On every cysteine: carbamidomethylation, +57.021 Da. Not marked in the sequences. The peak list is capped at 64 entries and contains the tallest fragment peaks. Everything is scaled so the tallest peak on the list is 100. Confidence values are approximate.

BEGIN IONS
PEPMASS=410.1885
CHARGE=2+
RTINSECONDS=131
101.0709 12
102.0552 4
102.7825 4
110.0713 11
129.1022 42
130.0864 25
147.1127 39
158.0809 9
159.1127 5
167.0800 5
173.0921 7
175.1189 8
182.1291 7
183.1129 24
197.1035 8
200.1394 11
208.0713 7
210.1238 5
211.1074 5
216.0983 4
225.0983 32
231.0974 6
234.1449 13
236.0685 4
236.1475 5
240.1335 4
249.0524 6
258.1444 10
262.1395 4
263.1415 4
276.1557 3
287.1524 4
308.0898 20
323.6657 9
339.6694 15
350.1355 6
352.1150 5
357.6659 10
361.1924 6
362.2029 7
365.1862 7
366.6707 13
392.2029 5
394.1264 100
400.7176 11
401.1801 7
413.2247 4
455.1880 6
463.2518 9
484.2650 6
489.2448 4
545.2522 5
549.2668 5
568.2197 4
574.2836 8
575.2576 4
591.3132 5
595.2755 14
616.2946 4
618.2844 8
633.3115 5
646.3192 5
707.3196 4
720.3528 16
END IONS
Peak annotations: 102.0552 is immonium E, 110.0713 is immonium H, 129.1022 is y1-H2O, 130.0864 is y1-NH3, 147.1127 is y1, 197.1035 is a2, 225.0983 is b2, 234.1449 is y2, 357.6659 is y6-H2O++, 365.1862 is y3, 366.6707 is y6++, 401.1801 is precursor-H2O++, 455.1880 is b4, 568.2197 is b5-H2O, 595.2755 is y5
Candidates: {"SHTEMSK": 0.99}
Modified residues: none
Chemical formula: C32H54N10O13S
Bonds covered: 5 of 6

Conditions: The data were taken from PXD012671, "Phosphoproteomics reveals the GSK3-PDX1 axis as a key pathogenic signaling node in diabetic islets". The study's record names Homo sapiens and Mus musculus. Sample details: material: pancreatic islets. The proteins underwent trypsin digestion. Data were collected with HCD fragmentation on Q Exactive.